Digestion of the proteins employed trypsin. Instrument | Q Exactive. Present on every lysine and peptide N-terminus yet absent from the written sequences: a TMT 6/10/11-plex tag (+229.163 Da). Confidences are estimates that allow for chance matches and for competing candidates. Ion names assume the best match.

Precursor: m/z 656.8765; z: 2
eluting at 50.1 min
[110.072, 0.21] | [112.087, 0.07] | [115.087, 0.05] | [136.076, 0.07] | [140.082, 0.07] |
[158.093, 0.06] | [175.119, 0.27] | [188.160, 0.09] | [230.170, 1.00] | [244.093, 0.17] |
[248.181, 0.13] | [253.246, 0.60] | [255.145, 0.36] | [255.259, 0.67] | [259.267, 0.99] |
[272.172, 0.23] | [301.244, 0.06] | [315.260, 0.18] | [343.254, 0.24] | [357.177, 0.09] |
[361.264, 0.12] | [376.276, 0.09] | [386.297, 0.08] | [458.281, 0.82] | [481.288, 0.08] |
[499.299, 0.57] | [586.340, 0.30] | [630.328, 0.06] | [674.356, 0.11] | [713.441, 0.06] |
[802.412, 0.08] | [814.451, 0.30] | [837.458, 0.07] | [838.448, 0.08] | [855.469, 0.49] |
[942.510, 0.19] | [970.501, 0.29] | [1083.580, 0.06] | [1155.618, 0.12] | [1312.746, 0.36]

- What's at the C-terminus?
  Arginine [R].

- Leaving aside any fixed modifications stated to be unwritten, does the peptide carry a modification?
  Yes. What should be reported: deamidation on N2.

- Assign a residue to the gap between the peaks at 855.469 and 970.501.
  The interval measures 115.032 and matches asparagine (N) with deamidation, residue mass 115.027.

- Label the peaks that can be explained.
  175.119 -> y1 +R; 272.172 -> y2 +P; 499.299 -> y4 +QV; 855.469 -> y7 +QLD; 970.501 -> y8 +N[Deamidated]; 343.254 -> b1 +L; 458.281 -> b2 +N[Deamidated]; 586.340 -> b3 +Q; 814.451 -> b5 +LD; 942.510 -> b6 +Q; 158.093 -> y1-NH3; 255.145 -> y2-NH3; 481.288 -> y4-H2O; 837.458 -> y7-H2O; 838.448 -> y7-NH3; 315.260 -> a1; 1312.746 -> precursor; 244.093 -> int(N[Deamidated]Q); 357.177 -> int(N[Deamidated]QL); 112.087 -> imm R-NH3; 230.170 -> tag ion

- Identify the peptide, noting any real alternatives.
  LN[Deamidated]QLDQVPR
Probability correct: 99%

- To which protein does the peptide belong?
  Cupin type-1 domain-containing protein (KIW84_032049, A0A9D4XTC5, Pisum sativum), residues 177 to 185.

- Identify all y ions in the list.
  y1, y2, y4, y7 and y8.

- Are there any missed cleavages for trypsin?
  Missed sites: 0.

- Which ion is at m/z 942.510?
  m/z 942.510 is labelled b6, which refers to the first 6 residues (LNQLDQ), charge 1+.